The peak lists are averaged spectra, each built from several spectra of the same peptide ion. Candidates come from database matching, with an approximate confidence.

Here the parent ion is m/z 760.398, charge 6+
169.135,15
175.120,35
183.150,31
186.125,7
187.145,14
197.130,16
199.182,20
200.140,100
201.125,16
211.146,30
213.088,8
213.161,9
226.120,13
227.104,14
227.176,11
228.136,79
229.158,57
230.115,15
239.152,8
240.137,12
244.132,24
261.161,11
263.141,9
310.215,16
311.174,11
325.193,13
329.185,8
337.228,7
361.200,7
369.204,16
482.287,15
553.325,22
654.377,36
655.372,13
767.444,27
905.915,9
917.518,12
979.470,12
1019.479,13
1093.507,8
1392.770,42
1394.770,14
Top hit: MDGN[+0.9840]KQEAALGAGAAHSEALNFIVNTILAQKPELSAQLTAIGHR - 0.40 / MDGNKQEAALGAGAAHSEALN[+0.9840]FIVNTILAQKPELSAQLTAIGHR - 0.15
Positional isomers that this scan does not fully resolve.
Peak identities for the first candidate: 175.120 y1, 311.174 NTI-H2O internal, 329.185 NTI internal, 369.204 y3, 482.287 y4, 553.325 y5, 654.377 y6, 655.372 y6+i, 905.915 b19(2+), 1019.479 b21(2+), 1392.770 y13

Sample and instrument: The sample was prepared from Escherichia coli. Tandem mass spectra were obtained by HCD.